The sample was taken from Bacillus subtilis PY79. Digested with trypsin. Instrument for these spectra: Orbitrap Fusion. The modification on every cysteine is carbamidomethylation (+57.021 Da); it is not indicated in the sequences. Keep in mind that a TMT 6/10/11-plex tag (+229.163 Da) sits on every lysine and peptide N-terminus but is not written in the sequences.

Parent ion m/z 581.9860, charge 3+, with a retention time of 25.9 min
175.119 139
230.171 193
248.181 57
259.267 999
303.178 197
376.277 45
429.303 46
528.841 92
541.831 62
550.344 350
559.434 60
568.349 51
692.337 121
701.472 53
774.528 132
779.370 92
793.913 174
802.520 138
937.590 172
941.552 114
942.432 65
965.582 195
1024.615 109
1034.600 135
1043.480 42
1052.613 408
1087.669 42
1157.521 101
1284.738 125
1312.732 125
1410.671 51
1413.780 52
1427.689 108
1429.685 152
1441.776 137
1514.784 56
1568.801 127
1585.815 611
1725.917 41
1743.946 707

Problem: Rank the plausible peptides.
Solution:
1. KNTYSPYEQR | 0.99

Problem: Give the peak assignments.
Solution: 1743.946 prec | 1052.613 b5 | 303.178 y2 | 965.582 b4 | 230.171 tag ion | 937.590 a4 | 175.119 y1 | 802.520 b3 | 1441.776 b8 | 1034.600 b5-H2O | 774.528 a3 | 1312.732 b7 | 1284.738 a7 | 692.337 y5 | 1024.615 a5 | 1157.521 y9 | 779.370 y6 | 942.432 y7 | 559.434 a1 | 701.472 b2 | 1413.780 a8 | 1043.480 y8

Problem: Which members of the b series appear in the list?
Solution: b2, b3, b4, b5, b7 and b8.

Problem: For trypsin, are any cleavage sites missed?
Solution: 1 missed: after K1.